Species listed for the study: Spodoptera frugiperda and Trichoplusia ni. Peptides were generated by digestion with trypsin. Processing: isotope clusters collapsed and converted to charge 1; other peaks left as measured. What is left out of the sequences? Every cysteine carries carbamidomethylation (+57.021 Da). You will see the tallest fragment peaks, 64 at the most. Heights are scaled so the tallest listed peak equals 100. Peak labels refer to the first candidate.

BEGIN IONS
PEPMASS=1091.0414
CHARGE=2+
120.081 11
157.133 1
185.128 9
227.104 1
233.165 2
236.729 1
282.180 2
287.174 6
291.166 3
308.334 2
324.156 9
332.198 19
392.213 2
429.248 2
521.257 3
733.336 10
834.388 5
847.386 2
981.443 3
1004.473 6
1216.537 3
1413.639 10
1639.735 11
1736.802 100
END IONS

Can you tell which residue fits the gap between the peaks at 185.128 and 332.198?
The difference is 147.070, which corresponds to phenylalanine (F), residue mass 147.068.

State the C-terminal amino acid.
It is lysine (K).

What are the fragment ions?
1736.80 (y16); 332.20 (b3); 1639.74 (y15); 120.08 (imm. F); 733.34 (y7); 185.13 (b2); 324.16 (internal-PPE); 834.39 (y8); 981.44 (y9); 521.26 (y5); 291.17 (y3); 392.21 (y4); 429.25 (internal-AFLP); 227.10 (internal-PE); 157.13 (a2)

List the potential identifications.
LAFLPPEPTYAFTPDETGSK
P(correct): 99%

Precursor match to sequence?
The theoretical value, m/z 1091.0412, yields a relative error of +0.2 ppm.

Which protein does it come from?
palmitoyl-protein hydrolase (LOC118271411, A0A9R0D7D0, Spodoptera frugiperda), residues 28 to 47; the same sequence is also encoded elsewhere (other genes: 2).